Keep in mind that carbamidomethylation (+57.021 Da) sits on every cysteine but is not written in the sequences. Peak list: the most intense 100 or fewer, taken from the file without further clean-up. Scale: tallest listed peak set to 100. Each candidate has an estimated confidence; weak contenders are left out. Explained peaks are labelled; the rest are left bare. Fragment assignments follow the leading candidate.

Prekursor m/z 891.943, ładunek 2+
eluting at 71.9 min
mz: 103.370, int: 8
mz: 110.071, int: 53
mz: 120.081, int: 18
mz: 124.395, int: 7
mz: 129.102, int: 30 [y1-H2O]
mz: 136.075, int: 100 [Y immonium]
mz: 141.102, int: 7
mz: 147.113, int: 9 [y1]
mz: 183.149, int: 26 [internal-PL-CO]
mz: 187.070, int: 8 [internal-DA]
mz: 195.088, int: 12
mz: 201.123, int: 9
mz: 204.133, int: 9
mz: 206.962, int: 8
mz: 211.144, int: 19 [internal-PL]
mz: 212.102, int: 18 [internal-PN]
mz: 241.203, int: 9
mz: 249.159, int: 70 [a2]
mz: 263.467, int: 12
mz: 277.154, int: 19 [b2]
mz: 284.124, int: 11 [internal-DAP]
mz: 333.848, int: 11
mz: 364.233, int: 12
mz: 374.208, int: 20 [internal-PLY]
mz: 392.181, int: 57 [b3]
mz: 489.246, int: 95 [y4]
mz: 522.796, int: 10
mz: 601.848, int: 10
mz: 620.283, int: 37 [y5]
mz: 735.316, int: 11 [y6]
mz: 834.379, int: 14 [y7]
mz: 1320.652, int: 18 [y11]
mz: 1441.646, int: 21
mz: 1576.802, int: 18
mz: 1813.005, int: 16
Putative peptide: LYDAPLYIVDMPNMK
Certainty: 99%
PTMs: none; Chemical formula: C82H127N17O23S2; Theoretical neutral mass: 1781.8732 Da; Bond coverage: 8 of 14; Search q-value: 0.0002; Order not shown by the fragments: L1-Y2, P5-I8, P12-M14

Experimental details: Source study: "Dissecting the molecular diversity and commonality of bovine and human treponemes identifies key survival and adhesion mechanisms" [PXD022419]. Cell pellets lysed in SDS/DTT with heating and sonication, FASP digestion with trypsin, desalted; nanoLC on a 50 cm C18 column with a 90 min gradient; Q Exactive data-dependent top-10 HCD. Recorded for this sample: material: cell pellet. The digesting enzyme was trypsin. Recorded on Q Exactive.